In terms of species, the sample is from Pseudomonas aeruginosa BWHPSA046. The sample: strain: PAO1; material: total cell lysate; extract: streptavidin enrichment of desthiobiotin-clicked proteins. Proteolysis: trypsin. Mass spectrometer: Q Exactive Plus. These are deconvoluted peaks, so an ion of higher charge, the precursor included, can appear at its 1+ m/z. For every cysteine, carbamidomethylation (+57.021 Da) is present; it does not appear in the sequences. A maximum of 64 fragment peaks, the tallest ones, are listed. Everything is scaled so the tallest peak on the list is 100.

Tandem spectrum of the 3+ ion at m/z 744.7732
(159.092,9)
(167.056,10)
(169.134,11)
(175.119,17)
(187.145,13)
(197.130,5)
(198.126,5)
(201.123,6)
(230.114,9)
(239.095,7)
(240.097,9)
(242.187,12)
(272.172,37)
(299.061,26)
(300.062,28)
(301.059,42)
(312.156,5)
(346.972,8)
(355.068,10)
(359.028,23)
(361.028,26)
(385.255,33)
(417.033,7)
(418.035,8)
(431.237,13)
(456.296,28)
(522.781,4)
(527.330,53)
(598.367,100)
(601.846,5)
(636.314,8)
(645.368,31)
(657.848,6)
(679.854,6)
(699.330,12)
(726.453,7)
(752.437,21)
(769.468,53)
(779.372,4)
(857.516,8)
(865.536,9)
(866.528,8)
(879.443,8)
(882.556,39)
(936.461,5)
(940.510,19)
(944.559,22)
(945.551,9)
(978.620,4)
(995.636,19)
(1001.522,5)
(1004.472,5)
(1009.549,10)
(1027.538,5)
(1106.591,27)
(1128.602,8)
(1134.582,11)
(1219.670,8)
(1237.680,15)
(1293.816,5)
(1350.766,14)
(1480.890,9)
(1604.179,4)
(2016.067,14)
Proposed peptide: LKPVDATTNPSLLLK(carb)AAALPR, probability 0.90
PTMs: carbamylation on K15
Intensity explained: 52%
Cleavages seen: 11 of 20
Observed mass: 2231.298 Da
Order not shown by the fragments: L1-K2, P3-N9, P10-L12
Explained peaks:
* 175.119 = y1
* 272.172 = y2
* 385.255 = y3
* 456.296 = y4
* 527.330 = y5
* 598.367 = y6
* 769.468 = y7
* 882.556 = y8
* 995.636 = y9
* 242.187 = b2
* 940.510 = b9
* 1237.680 = b12
* 1350.766 = b13
* 752.437 = y7-NH3
* 978.620 = y9-NH3
* 1106.591 = b11-H2O
* 1219.670 = b12-H2O
* 169.134 = int(PV-CO)
* 197.130 = int(PV)
* 201.123 = int(SL)
* 312.156 = int(PVD)